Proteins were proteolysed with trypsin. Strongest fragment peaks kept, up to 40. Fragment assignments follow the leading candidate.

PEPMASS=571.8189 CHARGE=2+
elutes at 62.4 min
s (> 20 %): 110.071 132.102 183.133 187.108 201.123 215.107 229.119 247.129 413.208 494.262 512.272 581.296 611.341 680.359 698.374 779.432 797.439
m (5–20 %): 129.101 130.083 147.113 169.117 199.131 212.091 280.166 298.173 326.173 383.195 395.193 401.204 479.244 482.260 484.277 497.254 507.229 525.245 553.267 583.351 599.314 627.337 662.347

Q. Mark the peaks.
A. 132.10: y1 | 247.13: y2 | 298.17: b3 | 512.27: b5 | 611.34: b6 | 698.37: b7 | 797.44: b8 | 229.12: y2-H2O | 280.17: b3-H2O | 494.26: b5-H2O | 680.36: b7-H2O | 779.43: b8-H2O | 484.28: a5 | 187.11: VS internal | 201.12: TV internal | 401.20: VDVS internal

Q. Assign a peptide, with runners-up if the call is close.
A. VPTVDVSVVDL (confidence 98%)

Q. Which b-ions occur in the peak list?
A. b3, b5, b6, b7 and b8.

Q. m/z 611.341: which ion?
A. m/z 611.341 is assigned as b6, that is, the first 6 residues (VPTVDV), charge 1+.